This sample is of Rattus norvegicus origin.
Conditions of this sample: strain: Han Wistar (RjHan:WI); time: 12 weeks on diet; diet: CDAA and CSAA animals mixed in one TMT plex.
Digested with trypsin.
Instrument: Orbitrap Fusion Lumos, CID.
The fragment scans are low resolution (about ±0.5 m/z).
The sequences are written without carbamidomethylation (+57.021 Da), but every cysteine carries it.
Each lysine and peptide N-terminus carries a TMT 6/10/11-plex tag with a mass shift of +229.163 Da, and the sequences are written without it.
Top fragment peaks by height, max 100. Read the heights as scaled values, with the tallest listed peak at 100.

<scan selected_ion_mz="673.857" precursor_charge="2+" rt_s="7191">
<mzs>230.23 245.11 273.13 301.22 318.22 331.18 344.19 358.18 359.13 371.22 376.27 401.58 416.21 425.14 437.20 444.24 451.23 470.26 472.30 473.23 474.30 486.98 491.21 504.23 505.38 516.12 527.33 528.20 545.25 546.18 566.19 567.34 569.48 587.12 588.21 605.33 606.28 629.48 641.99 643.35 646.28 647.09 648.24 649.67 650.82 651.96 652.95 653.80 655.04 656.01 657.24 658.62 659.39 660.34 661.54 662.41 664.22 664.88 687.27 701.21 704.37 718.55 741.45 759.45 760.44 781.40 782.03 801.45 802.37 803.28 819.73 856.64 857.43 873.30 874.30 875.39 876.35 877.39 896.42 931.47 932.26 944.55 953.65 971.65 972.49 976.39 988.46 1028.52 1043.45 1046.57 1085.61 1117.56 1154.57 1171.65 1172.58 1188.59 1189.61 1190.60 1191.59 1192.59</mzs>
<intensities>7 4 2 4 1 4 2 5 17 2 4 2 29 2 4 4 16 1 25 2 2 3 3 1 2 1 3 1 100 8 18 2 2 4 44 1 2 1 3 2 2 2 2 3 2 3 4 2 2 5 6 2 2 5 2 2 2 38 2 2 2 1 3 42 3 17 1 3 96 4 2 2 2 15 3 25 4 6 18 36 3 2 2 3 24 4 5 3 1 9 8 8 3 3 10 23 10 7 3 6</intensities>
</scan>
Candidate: ADGDVDAVLSR [0.99]
Calculated mass: 1345.7040 Da
Bond coverage: 9 of 10
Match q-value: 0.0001
Cleavage: one end was not made by the enzyme
Residues whose order the peaks leave open: G3-D4
Labelled peaks:
| m/z | ion |
|---|---|
| 474.30 | y4 |
| 545.25 | y5 |
| 660.34 | y6 |
| 759.45 | y7 |
| 931.47 | y9 |
| 1046.57 | y10 |
| 301.22 | b1 |
| 416.21 | b2 |
| 588.21 | b4 |
| 687.27 | b5 |
| 802.37 | b6 |
| 873.30 | b7 |
| 972.49 | b8 |
| 1085.61 | b9 |
| 1172.58 | b10 |
| 245.11 | y2-NH3 |
| 358.18 | y3-NH3 |
| 527.33 | y5-H2O |
| 643.35 | y6-NH3 |
| 741.45 | y7-H2O |
| 1028.52 | y10-H2O |
| 1154.57 | b10-H2O |
| 659.39 | a5 |
| 664.88 | precursor-H2O²⁺ |
| 546.18 | y5 13C |
| 760.44 | y7 13C |
| 803.28 | b6 13C |
| 874.30 | b7 13C |